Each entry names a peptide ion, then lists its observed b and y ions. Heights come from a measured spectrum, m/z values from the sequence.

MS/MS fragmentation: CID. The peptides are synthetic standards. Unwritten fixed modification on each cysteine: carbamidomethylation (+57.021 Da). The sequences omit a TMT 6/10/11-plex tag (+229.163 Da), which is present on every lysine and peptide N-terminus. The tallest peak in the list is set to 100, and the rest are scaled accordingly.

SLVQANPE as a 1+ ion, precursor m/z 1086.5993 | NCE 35
317.202 1 b1
430.193 6 y4
529.355 13 b3
657.320 22 y6
728.450 28 b5
842.493 100 b6
939.546 4 b7

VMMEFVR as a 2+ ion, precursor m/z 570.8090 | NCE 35
175.119 17 y1
274.187 2 y2
329.239 20 b1
421.256 55 y3
460.279 17 b2
550.298 10 y4
591.320 18 b3
681.339 12 y5
720.362 100 b4
812.379 50 y6
867.431 73 b5
966.499 38 b6

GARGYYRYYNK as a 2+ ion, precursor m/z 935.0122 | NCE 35
358.229 3 b2
376.276 9 y1
486.777 2 y5^2
490.319 11 y2
514.330 10 b3
527.293 2 b7^2
571.351 3 b4
608.825 1 b8^2
653.382 10 y3
678.351 6 y8^2
690.357 6 b9^2
734.415 2 b5
747.378 98 b10^2
756.401 100 y9^2
791.920 6 y10^2
816.445 32 y4
897.478 10 b6
972.546 4 y5
1053.579 12 b7
1135.610 4 y6
1216.642 2 b8
1298.673 3 y7
1355.695 29 y8
1379.706 4 b9
1493.749 9 b10
1511.796 14 y9

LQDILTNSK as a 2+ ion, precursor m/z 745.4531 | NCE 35
343.254 14 b1
376.276 14 y1
463.308 11 y2
471.313 12 b2
577.351 14 y3
586.340 100 b3
678.398 29 y4
699.424 24 b4
791.482 31 y5
812.508 21 b5
904.567 75 y6
913.556 8 b6
1019.593 16 y7
1027.599 7 b7
1114.631 8 b8
1147.652 19 y8

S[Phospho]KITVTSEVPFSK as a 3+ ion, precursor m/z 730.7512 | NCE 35
354.218 7 y4^2
376.276 5 y1
377.717 1 b2^2
397.169 1 b1
403.752 2 y5^2
434.259 4 b3^2
463.308 6 y2
511.790 2 y7^2
534.317 4 b5^2
562.313 2 y8^2
584.841 2 b6^2
610.376 9 y3
628.357 3 b7^2
692.878 72 b8^2
707.429 100 y4
718.914 4 y11^2
742.412 46 b9^2
790.939 2 b10^2
806.497 9 y5
864.473 1 b11^2
897.542 3 y12^2
935.540 3 y6
968.558 3 b4
1022.572 4 y7
1123.620 3 y8
1323.736 1 y10
1483.817 1 b9

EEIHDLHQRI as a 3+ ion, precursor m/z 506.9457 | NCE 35
277.164 19 y4^2
288.203 5 y2
333.706 34 y5^2
359.213 3 b1
369.703 16 b4^2
391.219 24 y6^2
416.262 26 y3
427.216 100 b5^2
459.749 34 y7^2
483.758 12 b6^2
488.255 47 b2
516.291 31 y8^2
552.288 5 b7^2
553.320 47 y4
601.339 33 b3
616.317 9 b8^2
666.405 24 y5
738.398 9 b4
781.432 26 y6
853.425 17 b5
966.509 3 b6

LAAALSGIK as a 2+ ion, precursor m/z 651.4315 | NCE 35
343.254 39 b1
376.276 55 y1
414.291 42 b2
444.789 2 y7^2
485.328 50 b3
489.360 15 y2
546.381 73 y3
556.366 84 b4
633.413 100 y4
669.450 54 b5
746.497 54 y5
756.482 54 b6
813.503 24 b7
817.534 53 y6
888.572 51 y7
926.587 26 b8
959.609 67 y8

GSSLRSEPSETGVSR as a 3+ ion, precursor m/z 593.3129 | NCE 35
175.119 4 y1
262.151 6 y2
287.192 2 b1
361.219 1 y3
365.724 29 b5^2
374.224 5 b2
409.240 11 b6^2
416.712 12 y8^2
418.241 9 y4
461.256 13 b3
473.761 95 b7^2
519.289 35 y5
522.288 3 b8^2
524.749 2 y10^2
565.804 21 b9^2
574.340 20 b4
602.799 5 y11^2
630.325 37 b10^2
648.331 7 y6
659.341 4 y12^2
680.849 9 b11^2
702.857 2 y13^2
709.360 35 b12^2
735.363 11 y7
746.374 6 y14^2
758.894 27 b13^2
802.410 44 b14^2
832.416 100 y8
946.516 2 b7
961.458 4 y9
1048.491 9 y10

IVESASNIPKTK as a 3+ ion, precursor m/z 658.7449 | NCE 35
343.254 16 b1
376.276 8 y1
442.323 11 b2
466.321 100 y4^2
477.323 11 y2
522.863 18 y5^2
571.365 18 b3
579.884 5 y6^2
623.400 11 y7^2
702.435 26 y9^2
729.434 11 b5
749.456 11 b10^2
766.956 24 y10^2
799.980 8 b11^2
816.466 63 b6
834.581 3 y3
930.509 37 b7
931.634 76 y4
1043.593 24 b8
1044.718 13 y5

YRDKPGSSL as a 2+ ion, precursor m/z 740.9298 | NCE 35
393.234 2 b1
460.240 4 y5
511.313 11 b4^2
544.817 1 y8^2
549.335 7 b2
588.351 5 b6^2
631.867 6 b7^2
664.362 100 b3
675.383 21 b8^2
817.498 99 y6
932.525 7 y7
1021.620 6 b4
1088.626 2 y8

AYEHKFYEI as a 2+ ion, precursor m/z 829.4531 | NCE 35
301.207 6 b1
464.271 7 b2
544.319 26 b5^2
593.313 20 b3
617.853 38 b6^2
679.353 3 y8^2
699.385 49 b7^2
730.372 8 b4
763.906 100 b8^2
928.534 12 y5
1065.593 21 y6
1087.630 2 b5
1194.636 6 y7
1357.699 8 y8

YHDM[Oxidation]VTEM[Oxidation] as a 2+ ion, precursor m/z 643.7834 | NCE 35
295.096 11 y2
393.234 4 b1
396.144 45 y3
446.215 21 b5^2
447.670 4 y7^2
495.212 11 y4
496.739 13 b6^2
530.292 19 b2
561.260 100 b7^2
757.274 2 y6
792.355 13 b4
891.423 60 b5
894.333 4 y7
992.471 34 b6
1121.513 23 b7